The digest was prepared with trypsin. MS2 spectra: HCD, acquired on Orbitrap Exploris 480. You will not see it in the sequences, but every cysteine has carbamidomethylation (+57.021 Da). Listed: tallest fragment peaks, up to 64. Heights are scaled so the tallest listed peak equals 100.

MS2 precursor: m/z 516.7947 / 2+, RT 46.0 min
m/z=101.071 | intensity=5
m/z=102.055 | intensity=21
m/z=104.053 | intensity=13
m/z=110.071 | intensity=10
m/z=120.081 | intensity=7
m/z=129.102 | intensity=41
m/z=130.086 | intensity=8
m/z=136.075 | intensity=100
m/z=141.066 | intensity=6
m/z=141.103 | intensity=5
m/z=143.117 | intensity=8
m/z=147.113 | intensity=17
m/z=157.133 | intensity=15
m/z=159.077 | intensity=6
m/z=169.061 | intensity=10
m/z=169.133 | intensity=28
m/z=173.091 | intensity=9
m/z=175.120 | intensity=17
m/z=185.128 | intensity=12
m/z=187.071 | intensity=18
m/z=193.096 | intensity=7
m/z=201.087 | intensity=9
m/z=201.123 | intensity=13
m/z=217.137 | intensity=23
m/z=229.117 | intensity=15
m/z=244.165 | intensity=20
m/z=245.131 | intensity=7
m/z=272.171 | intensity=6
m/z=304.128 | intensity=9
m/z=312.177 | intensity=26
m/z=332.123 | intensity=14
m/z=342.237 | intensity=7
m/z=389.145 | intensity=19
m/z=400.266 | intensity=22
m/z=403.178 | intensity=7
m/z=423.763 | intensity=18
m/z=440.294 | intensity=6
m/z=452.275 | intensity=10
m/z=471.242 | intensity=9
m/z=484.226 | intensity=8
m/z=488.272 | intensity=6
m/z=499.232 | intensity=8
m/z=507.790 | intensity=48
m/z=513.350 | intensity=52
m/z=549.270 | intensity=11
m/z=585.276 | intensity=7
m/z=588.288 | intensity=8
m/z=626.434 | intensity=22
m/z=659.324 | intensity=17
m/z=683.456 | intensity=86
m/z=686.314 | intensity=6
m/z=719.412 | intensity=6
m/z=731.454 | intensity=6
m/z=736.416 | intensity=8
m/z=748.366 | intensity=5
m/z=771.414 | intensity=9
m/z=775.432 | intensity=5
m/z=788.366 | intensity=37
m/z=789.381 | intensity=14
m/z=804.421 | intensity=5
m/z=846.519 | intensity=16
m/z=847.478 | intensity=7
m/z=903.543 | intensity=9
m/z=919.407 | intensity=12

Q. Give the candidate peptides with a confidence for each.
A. EGYGLLRPK
Conf.: 99%

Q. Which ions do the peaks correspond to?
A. a1 (102.06); y1-H2O (129.10); y1-NH3 (130.09); Imm-Y (136.08); y1 (147.11); a2 (159.08); b2-H2O (169.06); b2 (187.07); y2 (244.17); b3-H2O (332.12); b4-H2O (389.15); y3 (400.27); y7^2+ (423.76); y8^2+ (452.28); prec-H2O^2+ (507.79); y4 (513.35); y5 (626.43); y6 (683.46); b7-H2O (771.41); y7 (846.52); y8 (903.54)
Probably co-isolated: LMEAFEHR (2+), giving y1 (175.12); b2 (245.13); y2 (312.18); y4 (588.29); y5 (659.32); y6 (788.37); y7 (919.41)